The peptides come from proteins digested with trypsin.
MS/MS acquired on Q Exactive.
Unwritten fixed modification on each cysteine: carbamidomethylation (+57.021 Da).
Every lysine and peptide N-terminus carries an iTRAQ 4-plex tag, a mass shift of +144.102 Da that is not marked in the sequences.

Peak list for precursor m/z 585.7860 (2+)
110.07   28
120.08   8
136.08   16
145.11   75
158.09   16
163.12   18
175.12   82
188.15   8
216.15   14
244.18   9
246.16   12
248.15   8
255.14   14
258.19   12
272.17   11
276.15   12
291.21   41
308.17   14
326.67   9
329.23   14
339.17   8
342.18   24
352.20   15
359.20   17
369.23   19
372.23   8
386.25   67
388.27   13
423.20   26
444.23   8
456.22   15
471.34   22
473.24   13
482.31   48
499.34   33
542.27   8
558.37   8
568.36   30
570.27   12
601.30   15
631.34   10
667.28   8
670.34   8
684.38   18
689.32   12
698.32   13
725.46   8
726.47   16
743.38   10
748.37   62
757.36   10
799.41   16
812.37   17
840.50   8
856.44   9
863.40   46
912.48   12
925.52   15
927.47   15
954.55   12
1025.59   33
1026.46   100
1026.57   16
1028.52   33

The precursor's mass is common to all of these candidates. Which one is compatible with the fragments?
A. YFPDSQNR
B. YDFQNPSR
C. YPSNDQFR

B fits best.

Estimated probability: 99%
Peak annotations:
120.08	F immonium
136.08	Y immonium
145.11	tag ion
158.09	y1-NH3
175.12	y1
308.17	b1
342.18	y3-NH3
359.20	y3
423.20	b2
456.22	y4-NH3
473.24	y4
542.27	a3
570.27	b3
601.30	y5
698.32	b4
748.37	y6
812.37	b5
863.40	y7